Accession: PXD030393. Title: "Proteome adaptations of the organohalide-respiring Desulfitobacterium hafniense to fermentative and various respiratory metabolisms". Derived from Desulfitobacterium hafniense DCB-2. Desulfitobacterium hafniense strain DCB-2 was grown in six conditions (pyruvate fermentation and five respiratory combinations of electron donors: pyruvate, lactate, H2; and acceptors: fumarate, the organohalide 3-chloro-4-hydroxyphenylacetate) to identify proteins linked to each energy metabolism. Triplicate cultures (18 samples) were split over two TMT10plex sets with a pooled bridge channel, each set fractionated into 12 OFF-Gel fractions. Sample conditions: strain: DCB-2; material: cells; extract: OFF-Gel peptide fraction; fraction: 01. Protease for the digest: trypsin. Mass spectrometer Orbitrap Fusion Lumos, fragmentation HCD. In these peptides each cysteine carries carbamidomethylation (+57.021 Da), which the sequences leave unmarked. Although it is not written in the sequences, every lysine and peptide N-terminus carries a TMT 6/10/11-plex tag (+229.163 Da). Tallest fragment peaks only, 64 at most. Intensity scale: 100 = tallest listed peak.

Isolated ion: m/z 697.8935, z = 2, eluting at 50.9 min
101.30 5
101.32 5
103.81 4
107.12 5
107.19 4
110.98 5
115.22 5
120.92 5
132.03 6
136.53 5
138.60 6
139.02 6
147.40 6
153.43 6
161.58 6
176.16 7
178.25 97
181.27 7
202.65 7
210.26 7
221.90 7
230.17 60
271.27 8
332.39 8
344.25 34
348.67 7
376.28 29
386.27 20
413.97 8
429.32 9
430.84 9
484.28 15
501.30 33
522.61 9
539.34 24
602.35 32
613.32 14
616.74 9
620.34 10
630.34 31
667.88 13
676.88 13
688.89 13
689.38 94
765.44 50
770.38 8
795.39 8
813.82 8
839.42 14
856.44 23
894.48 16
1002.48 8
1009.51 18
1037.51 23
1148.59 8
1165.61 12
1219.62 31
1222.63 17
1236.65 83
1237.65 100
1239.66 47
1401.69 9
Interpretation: RDEPEYK
Certainty: 0.99
PTMs: only the fixed ones
Theoretical neutral mass: 1393.7607 Da
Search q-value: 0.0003
Source protein: Tryptophanase (tnaA, Q24Q61)
Organism: Desulfitobacterium hafniense
Observed mass: 1393.772 Da
Order taken from the database: P4-E5
Peak assignments:
101.30 5 ?
101.32 5 ?
103.81 4 ?
107.12 5 ?
107.19 4 ?
110.98 5 ?
115.22 5 ?
120.92 5 ?
132.03 6 ?
136.53 5 ?
138.60 6 ?
139.02 6 ?
147.40 6 ?
153.43 6 ?
161.58 6 ?
176.16 7 ?
178.25 97 ?
181.27 7 ?
202.65 7 ?
210.26 7 ?
221.90 7 ?
230.17 60 cleaved tag
271.27 8 ?
332.39 8 ?
344.25 34 ?
348.67 7 ?
376.28 29 y1
386.27 20 b1
413.97 8 ?
429.32 9 ?
430.84 9 ?
484.28 15 b2-NH3
501.30 33 b2
522.61 9 ?
539.34 24 y2
602.35 32 a3
613.32 14 b3-NH3
616.74 9 ?
620.34 10 ?
630.34 31 b3
667.88 13 ?
676.88 13 ?
688.89 13 precursor-H2O++
689.38 94 precursor-NH3++
765.44 50 y4
770.38 8 ?
795.39 8 ?
813.82 8 ?
839.42 14 b5-NH3
856.44 23 b5
894.48 16 y5
1002.48 8 b6-NH3
1009.51 18 y6
1037.51 23 ?
1148.59 8 ?
1165.61 12 ?
1219.62 31 ?
1222.63 17 ?
1236.65 83 ?
1237.65 100 ?
1239.66 47 ?
1401.69 9 ?